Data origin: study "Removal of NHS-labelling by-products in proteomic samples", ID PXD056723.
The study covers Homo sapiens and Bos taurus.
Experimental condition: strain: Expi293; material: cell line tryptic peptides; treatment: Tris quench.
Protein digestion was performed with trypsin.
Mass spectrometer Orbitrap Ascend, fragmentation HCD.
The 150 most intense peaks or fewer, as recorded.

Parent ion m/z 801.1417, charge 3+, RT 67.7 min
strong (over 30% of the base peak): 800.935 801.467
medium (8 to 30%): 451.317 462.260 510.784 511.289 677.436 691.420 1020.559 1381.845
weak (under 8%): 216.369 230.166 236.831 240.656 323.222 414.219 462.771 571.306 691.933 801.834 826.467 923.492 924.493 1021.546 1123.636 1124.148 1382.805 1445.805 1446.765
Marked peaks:
ion	m/z
y1	451.32
y5++	462.26
y6++	510.78
y6++ iso1	511.29
y4	826.47
y6	1020.56
b7	1381.85
Top candidate: [TMTpro]-LK[TMTpro]VFDGIPPPYDK[TMTpro] - 90%
Precursor error: -8.6 ppm
Explained intensity: 24%
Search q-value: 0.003
Precursor neutral mass: 2400.403 Da
Residues the ladder does not order: L1-I7, P10-D12